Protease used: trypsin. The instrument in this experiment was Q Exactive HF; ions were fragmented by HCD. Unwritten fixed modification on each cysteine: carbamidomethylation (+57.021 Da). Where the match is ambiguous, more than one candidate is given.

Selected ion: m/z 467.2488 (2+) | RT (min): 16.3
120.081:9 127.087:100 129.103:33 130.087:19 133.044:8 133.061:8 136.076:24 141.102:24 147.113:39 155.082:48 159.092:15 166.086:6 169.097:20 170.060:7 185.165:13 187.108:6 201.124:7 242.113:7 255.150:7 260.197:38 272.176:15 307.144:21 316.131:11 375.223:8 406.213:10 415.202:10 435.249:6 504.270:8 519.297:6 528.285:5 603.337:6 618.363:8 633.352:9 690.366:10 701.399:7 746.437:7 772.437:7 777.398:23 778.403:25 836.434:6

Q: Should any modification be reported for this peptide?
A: Yep: oxidation on M3.

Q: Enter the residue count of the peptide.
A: The peptide has 8 residues.

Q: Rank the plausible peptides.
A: PAM(+15.99)VIVCK - secure, 99%

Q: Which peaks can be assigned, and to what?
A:
m/z 129.103: y(1)-H2O
m/z 130.087: y(1)-NH3
m/z 133.044: immonium C(cam)
m/z 141.102: a(2)
m/z 147.113: y(1)
m/z 169.097: b(2)
m/z 307.144: y(2)
m/z 316.131: b(3)
m/z 406.213: y(3)
m/z 415.202: b(4)
m/z 435.249: parent-CH4SO^2+
m/z 519.297: y(4)
m/z 528.285: b(5)
m/z 618.363: y(5)
m/z 701.399: y(6)-CH4SO
m/z 772.437: y(7)-CH4SO
m/z 836.434: y(7)

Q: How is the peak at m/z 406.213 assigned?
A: What appears at m/z 406.213 is y(3), namely the last 3 residues (VCK), charge 1+.